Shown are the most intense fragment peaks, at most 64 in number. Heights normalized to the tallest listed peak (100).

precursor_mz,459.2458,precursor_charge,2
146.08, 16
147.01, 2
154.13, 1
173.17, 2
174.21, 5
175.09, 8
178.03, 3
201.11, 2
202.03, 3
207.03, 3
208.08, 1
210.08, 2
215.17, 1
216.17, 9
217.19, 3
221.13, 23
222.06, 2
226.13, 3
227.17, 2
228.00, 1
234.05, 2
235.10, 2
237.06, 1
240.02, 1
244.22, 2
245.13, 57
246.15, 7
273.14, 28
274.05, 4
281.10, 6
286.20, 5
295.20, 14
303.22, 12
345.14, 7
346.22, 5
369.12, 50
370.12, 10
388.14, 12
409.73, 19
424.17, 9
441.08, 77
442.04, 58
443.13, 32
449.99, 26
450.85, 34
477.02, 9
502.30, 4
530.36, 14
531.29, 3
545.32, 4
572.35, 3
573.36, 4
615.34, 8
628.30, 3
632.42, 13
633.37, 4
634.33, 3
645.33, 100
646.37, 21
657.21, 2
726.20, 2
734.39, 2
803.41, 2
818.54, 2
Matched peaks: 175.09 y1 | 303.22 y2 | 530.36 y4 | 645.33 y5 | 174.21 b1 | 273.14 b2 | 388.14 b3 | 615.34 b5 | 286.20 y2-NH3 | 628.30 y5-NH3 | 146.08 a1 | 245.13 a2 | 531.29 y4 iso1 | 646.37 y5 iso1
Peptide: (ac)-MVDVQKR
Est. probability: 0.90
Formula: C38H68N12O12S; Calculated monoisotopic mass: 916.4800 Da; Precursor error: -3.3 ppm; Intensity explained: 38%; Protein match: GLC7-interacting protein 4 (GIP4, P39732); Location: 1-7; Neutral mass: 916.477 Da; Order taken from the database: V4-Q5

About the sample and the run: Species sampled: Saccharomyces cerevisiae. Experimental condition: material: Snf2-GFP affinity purification; extract: GFP nanobody pull-down, in-gel trypsin digest. Digested with trypsin. Spectra from Orbitrap Fusion. Fragment m/z values are accurate only to about 0.5.